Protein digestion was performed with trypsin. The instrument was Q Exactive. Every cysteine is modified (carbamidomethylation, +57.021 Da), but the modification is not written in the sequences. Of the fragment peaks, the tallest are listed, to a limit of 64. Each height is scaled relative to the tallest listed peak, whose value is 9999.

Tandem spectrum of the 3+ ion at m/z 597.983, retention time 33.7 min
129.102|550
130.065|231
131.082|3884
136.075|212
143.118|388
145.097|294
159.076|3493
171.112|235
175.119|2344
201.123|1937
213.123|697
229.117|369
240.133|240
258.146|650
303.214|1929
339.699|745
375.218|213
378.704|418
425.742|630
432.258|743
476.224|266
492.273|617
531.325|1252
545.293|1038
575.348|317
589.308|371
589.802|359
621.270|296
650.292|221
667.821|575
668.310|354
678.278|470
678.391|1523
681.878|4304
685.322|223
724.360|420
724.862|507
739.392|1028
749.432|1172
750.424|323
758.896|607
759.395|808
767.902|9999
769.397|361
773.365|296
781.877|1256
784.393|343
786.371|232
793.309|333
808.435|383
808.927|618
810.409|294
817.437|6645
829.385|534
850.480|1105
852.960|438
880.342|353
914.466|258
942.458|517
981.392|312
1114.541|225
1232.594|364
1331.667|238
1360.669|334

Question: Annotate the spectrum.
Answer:
175.12	y1
303.21	y2
432.26	y3
531.33	y4
678.39	y5
339.70	y5^2+
749.43	y6
375.22	y6^2+
850.48	y7
425.74	y7^2+
681.88	y12^2+
739.39	y13^2+
767.90	y14^2+
817.44	y15^2+
545.29	y15^3+
852.96	y16^2+
159.08	b2
258.15	b3
829.39	b9
942.46	b10
1114.54	b12
1360.67	b14
758.90	y14-18^2+
759.40	y14-17^2+
808.44	y15-18^2+
808.93	y15-17^2+
240.13	b3-18
131.08	a2
914.47	a10
143.12	int(AV-28)
171.11	int(AV)
201.12	int(VE-28)
229.12	int(VE)

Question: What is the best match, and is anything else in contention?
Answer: SAVGDGREGITAFVEKR (prob. 99%)